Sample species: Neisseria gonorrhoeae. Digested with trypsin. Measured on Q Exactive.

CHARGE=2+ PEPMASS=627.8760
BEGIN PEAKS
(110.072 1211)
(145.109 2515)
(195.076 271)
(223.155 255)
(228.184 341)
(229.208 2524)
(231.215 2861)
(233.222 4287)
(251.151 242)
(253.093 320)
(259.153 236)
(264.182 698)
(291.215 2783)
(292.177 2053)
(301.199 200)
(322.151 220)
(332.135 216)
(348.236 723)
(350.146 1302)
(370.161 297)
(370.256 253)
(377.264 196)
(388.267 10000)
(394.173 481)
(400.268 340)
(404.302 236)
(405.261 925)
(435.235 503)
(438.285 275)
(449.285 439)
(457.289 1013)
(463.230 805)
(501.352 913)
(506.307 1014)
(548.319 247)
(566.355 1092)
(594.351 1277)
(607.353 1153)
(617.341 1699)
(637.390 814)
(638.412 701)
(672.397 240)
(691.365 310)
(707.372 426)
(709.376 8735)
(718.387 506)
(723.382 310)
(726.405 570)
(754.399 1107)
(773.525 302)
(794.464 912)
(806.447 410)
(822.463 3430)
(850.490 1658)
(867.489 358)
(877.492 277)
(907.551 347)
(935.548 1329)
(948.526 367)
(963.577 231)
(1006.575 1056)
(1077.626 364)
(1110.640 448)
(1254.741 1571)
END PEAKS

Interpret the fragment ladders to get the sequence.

The neutral mass of the precursor (m/z 627.8760, 2+) is 1253.737 Da.

Here is the y series, read from the C-terminus and starting from water plus a proton (19.018):
y1 291.215: +272.197 = K(+144.10)
y2 388.267: +97.052 = P
y3 501.352: +113.085 = L/I
y4 638.412: +137.060 = H
y6 850.490: +212.078 = a gap that fits D + P (order open)
y7 963.577: +113.087 = L/I
Subtract the last y ion from the whole peptide (MH+): 291.17 = F with the terminal +144.10

b series read N-terminus first; origin at a proton (1.007):
b1 292.177: +291.170 = F with the terminal +144.10
b2 405.261: +113.084 = L/I
b4 617.341: +212.080 = a gap that fits D + P (order open)
b5 754.399: +137.058 = H
b6 867.489: +113.090 = L/I
Step from the final b ion to the whole peptide (MH+ - H2O): 369.25 = a gap that fits K(+144.10) + P (order open)

So far the sequence reads (+144.10)-FL[212.080 Da]HLPK(+144.10), with masses in place of the unread parts. Leu and Ile weigh the same, so both are written L.

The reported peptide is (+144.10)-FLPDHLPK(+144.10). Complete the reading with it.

212.080 Da is PD, whose residues add up to 212.080.
Whole peptide: calculated 1253.738 Da, measured 1253.737.

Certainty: 99%
Assigned peaks: 110.072 is imm H, 145.109 is tag ion, 264.182 is a1, 291.215 is y1, 292.177 is b1, 350.146 is PDH internal, 370.256 is y2-H2O, 377.264 is a2, 388.267 is y2, 405.261 is b2, 463.230 is LPDH internal, 501.352 is y3, 617.341 is b4, 638.412 is y4, 726.405 is a5, 754.399 is b5, 850.490 is y6, 867.489 is b6, 963.577 is y7, 1254.741 is p
Probably co-isolated: (+144.10)-ALAGHDLLAAAQTGTGK(+144.10) [z=3] - 348.236 is y2, 400.268 is b3, 449.285 is y3, 457.289 is b4, 506.307 is y4, 594.351 is b5, 607.353 is y5, 709.376 is b6, 806.447 is y7, 822.463 is b7, 935.548 is b8, 948.526 is y9, 1006.575 is b9